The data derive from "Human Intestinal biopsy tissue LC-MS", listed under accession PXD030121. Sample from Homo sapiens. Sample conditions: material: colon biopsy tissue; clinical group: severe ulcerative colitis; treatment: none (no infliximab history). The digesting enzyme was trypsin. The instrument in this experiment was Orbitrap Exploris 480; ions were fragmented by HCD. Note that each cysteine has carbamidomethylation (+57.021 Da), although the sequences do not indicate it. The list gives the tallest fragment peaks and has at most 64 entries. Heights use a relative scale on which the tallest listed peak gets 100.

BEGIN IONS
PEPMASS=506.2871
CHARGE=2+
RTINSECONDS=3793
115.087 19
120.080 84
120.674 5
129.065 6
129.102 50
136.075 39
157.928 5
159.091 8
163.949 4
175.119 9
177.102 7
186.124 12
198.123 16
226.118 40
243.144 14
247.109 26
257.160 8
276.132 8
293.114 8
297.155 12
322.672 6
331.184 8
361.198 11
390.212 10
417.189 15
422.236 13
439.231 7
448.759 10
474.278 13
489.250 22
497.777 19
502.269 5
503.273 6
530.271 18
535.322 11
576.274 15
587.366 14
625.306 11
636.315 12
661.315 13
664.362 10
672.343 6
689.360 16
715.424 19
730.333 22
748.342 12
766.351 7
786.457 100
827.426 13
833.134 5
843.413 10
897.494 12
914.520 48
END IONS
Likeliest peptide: PQAQLLWR
P(correct): 99%
Formula: C47H74N14O11 | Precursor error: -6.4 ppm | Matched intensity: 36% | Bond coverage: 7 of 7 | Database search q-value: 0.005 | Protein: Protein Niban 2 (NIBAN2, Q96TA1) | Position in protein: 54-61 | Precursor neutral mass: 1010.560 Da | Cleavage: one end was not made by the enzyme | Order not fixed by the main ion series: none
Interpreted peaks:
mz,ion
159.091,W immonium
175.119,y1
198.123,a2
226.118,b2
297.155,b3
361.198,y2
474.278,y3
497.777,parent-17(2+)
587.366,y4
715.424,y5
786.457,y6
897.494,y7-17
914.520,y7